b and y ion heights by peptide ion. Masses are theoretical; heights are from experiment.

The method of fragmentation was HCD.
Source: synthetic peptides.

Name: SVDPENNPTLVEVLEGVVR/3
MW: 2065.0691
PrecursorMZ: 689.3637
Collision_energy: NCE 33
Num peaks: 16
175.119 48 y1
187.108 38 b2
274.187 11 y2
302.135 28 b3
430.277 100 y4
559.320 86 y5
672.404 90 y6
756.316 16 b7
771.472 62 y7
900.515 93 y8
954.416 12 b9
999.583 54 y9
1067.500 14 b10
1112.667 21 y10
1295.611 7 b12
1310.768 13 y12

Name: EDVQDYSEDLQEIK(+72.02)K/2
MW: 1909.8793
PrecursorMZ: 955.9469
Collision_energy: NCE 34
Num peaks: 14
147.113 30 y1
245.077 90 b2
344.145 18 b3
347.229 100 y2
460.313 41 y3
589.356 42 y4
717.414 22 y5
830.498 25 y6
945.525 22 y7
1074.568 17 y8
1161.600 48 y9
1324.663 31 y10
1439.690 23 y11
1567.749 9 y12

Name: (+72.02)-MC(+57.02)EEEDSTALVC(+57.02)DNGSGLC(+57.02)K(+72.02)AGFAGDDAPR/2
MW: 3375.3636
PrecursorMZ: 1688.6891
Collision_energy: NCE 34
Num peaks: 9
175.119 43 y1
272.172 82 y2
343.209 100 y3
458.236 48 y4
630.284 24 y6
701.321 27 y7
848.390 14 y8
905.411 43 y9
976.448 31 y10

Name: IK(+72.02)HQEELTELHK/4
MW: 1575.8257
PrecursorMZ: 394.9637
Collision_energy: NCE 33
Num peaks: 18
147.113 92 y1
199.132 11 y3++
226.137 5 b3++
284.172 100 y2
290.166 9 b4++
314.177 5 y5++
314.207 12 b2
354.687 37 b5++
397.256 44 y3
419.209 38 b6++
451.266 54 b3
526.298 25 y4
579.325 15 b4
627.346 56 y5
708.367 22 b5
740.430 9 y6
837.410 46 b6
950.494 6 b7

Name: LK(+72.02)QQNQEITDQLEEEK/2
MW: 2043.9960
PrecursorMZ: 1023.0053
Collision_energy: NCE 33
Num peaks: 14
147.113 18 y1
276.155 15 y2
314.207 100 b2
405.198 20 y3
442.266 33 b3
534.241 31 y4
647.325 24 y5
775.383 26 y6
890.410 35 y7
991.458 94 y8
1104.542 51 y9
1233.584 49 y10
1475.686 29 y12
1603.745 12 y13

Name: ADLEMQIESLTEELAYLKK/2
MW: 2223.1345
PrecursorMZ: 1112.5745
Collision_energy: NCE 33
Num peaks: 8
147.113 75 y1
300.155 99 b3
429.198 100 b4
551.355 26 y4
622.392 49 y5
688.297 43 b6
864.519 35 y7
1423.768 72 y12

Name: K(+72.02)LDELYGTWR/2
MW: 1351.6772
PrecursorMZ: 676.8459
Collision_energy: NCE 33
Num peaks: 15
175.119 9 y1
314.207 12 b2
361.198 5 y2
398.211 1 y6++
429.234 17 b3
446.227 1 b7++
462.246 3 y3
519.267 19 y4
558.277 6 b4
671.361 1 b5
682.331 32 y5
795.415 23 y6
924.457 25 y7
1039.484 100 y8
1152.568 27 y9

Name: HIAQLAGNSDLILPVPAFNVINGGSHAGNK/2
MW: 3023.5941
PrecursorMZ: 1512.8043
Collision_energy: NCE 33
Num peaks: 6
251.150 100 b2
1007.490 74 b10
1233.659 80 b12
1346.743 91 b13
1482.745 73 y15
1678.866 85 y17